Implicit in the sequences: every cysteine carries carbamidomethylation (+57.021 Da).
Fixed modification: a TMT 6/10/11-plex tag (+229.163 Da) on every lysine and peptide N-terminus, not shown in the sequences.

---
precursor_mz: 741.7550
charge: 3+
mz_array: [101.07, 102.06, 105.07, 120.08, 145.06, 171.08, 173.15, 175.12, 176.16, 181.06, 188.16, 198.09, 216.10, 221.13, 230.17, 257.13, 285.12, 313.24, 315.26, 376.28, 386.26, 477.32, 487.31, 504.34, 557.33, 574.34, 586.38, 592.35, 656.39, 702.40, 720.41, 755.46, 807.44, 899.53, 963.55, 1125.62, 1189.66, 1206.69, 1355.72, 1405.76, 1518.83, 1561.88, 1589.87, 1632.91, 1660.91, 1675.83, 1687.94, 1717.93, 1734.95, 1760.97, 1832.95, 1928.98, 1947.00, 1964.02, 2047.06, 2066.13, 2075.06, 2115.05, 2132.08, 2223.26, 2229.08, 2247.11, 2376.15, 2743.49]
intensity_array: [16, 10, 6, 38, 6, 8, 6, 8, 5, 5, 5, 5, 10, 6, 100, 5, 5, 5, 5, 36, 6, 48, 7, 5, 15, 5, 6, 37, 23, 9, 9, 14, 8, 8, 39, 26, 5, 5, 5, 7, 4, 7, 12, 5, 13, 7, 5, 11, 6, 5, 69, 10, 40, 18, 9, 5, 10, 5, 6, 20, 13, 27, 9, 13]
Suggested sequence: AGGAAVVITEPEHTKER
ID confidence: 0.90
Matched intensity: 25%; From protein: Protein RCC2 (RCC2, Q9P258); Organism: Homo sapiens; Measured neutral mass: 2222.243 Da; Order not shown by the fragments: A1-A5, T9-E10, P11-E12, H13-E16
Explained peaks:
175.12,y(1)
899.53,y(5)
1125.62,y(7)
1355.72,y(9)
557.33,b(5)
656.39,b(6)
755.46,b(7)
2223.26,prec
102.06,imm(E)
230.17,whole tag

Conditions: Organism: Homo sapiens. enzyme=trypsin. The instrument in this experiment was Q Exactive HF-X. Charge deconvolution was applied to those fragments whose charge was readable.